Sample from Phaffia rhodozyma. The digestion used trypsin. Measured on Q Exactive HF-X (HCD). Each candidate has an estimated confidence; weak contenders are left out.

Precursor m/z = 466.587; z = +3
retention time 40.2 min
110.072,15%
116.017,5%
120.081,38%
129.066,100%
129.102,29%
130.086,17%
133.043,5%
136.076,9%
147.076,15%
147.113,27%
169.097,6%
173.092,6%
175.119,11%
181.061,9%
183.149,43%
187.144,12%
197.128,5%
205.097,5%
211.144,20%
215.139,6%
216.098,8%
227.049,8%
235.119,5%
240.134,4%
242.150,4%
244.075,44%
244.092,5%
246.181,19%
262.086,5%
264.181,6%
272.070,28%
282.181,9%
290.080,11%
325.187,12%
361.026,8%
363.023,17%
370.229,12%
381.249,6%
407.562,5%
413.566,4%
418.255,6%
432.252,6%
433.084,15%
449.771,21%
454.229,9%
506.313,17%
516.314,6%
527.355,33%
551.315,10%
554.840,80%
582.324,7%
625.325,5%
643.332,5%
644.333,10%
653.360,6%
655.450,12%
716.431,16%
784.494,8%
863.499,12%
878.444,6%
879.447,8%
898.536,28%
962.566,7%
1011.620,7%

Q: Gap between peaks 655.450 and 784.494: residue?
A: Gap 129.044: glutamate (E), residue mass 129.043.

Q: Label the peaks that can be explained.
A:
554.840: y10++
527.355: y5
129.102: y1-H2O
272.070: b2-H2O
898.536: y8
147.113: y1
449.771: y8++
246.181: y2
506.313: y9++
130.086: y1-NH3
370.229: y10+++
325.187: int. PLN
655.450: y6
290.080: b2
454.229: int. PLNE
282.181: int. PAI
784.494: y7
582.324: int. PLNEK
1011.620: y9
381.249: int. PAIV
264.181: y5++
262.086: a2
133.043: C(cam) immonium

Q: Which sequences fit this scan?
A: EC[Carbamidomethyl]PLNEKPAIVK
Certainty: confident